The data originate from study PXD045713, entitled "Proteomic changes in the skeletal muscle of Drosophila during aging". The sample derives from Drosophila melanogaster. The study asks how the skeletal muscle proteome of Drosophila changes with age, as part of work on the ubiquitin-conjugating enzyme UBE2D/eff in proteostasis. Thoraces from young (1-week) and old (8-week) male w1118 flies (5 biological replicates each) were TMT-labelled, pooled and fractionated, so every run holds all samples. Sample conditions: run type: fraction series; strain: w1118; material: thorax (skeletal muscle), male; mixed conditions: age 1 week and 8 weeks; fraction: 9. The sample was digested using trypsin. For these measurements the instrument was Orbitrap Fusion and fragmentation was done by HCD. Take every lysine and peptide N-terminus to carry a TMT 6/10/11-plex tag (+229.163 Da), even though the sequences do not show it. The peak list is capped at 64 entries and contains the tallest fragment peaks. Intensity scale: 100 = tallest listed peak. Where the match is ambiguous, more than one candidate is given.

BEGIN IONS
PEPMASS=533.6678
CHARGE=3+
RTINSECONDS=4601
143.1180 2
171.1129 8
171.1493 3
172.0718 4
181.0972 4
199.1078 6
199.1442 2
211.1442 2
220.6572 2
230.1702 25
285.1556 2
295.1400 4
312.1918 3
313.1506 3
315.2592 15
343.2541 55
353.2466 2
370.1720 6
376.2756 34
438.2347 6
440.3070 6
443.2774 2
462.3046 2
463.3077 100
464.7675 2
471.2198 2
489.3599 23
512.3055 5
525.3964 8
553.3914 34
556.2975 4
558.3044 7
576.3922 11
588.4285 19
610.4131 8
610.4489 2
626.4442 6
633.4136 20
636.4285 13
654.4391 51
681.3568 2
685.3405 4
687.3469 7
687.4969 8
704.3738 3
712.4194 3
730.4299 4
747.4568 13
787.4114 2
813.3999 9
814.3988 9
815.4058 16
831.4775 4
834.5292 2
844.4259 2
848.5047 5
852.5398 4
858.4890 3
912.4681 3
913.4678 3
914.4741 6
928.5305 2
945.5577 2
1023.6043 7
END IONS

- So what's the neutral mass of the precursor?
  The value is 1597.982 Da, the product of (m/z − 1.00728) and 3.

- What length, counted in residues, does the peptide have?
  Peptide length = 11 residues.

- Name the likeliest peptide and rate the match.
  IPITPTNGISK
ID confidence: 99%

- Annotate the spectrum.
  463.3077 -> y2 | 343.2541 -> b1 | 654.4391 -> b4 | 553.3914 -> b3 | 376.2756 -> y1 | 230.1702 -> intact tag | 633.4136 -> y4 | 315.2592 -> a1 | 747.4568 -> y5 | 636.4285 -> b4-H2O | 576.3922 -> y3 | 171.1129 -> GI internal | 525.3964 -> a3 | 1023.6043 -> b8 | 370.1720 -> PTNG internal | 440.3070 -> b2 | 626.4442 -> a4 | 199.1078 -> TP internal | 848.5047 -> y6 | 730.4299 -> y5-NH3 | 831.4775 -> y6-NH3 | 181.0972 -> TP-H2O internal | 852.5398 -> b6 | 295.1400 -> PTN-H2O internal | 172.0718 -> NG internal | 313.1506 -> PTN internal | 312.1918 -> PIT internal | 928.5305 -> y7-NH3 | 834.5292 -> b6-H2O | 143.1180 -> GI-CO internal | 464.7675 -> y7-NH3^2 | 211.1442 -> PI internal | 285.1556 -> NGI internal | 945.5577 -> y7